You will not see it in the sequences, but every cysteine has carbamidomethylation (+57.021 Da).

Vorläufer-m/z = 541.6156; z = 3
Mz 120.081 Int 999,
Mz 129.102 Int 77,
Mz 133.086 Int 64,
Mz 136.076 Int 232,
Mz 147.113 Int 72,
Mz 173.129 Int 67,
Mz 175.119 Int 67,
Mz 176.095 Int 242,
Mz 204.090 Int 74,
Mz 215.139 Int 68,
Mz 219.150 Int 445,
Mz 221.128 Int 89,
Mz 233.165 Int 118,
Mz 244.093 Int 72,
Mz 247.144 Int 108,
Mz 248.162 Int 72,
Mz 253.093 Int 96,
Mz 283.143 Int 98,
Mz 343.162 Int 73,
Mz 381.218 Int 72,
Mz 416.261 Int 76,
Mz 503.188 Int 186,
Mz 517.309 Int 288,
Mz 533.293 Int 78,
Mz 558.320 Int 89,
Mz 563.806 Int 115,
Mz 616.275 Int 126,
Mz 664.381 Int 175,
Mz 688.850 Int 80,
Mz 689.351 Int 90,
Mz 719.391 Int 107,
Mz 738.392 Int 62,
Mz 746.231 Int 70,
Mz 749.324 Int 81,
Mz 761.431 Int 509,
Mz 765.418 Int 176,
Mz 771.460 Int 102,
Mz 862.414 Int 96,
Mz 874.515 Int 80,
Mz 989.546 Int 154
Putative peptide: FVSYHDLPFTLQR (0.99)
Molecular formula: C77H111N19O20
Monoisotopic mass: 1621.8253 Da
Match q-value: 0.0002
Protein match: Nonsense-mediated mRNA decay protein 5 (NMD5, P46970)
Position in protein: 221-233
Precursor neutral mass: 1621.825 Da
Order not shown by the fragments: S3-Y4, L11-Q12
What each peak is: 175.119 (y1+); 416.261 (y3+); 517.309 (y4+); 664.381 (y5+); 761.431 (y6+); 381.218 (y6++); 874.515 (y7+); 989.546 (y8+); 563.806 (y9++); 688.850 (y11++); 738.392 (y12++); 247.144 (b2+); 749.324 (b6+); 862.414 (b7+); 219.150 (a2+); 215.139 (int. TL); 253.093 (int. HD); 503.188 (int. SYHD); 120.081 (immonium F); 136.076 (immonium Y); 689.351 (y11++ 13C)

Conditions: This sample is of Saccharomyces cerevisiae origin. The sample: treatment: anti-FLAG pull-down (bait Xrn1-FLAG); extract: SDS-PAGE in-gel tryptic digest. The digestion used trypsin. Setup: Q Exactive, HCD.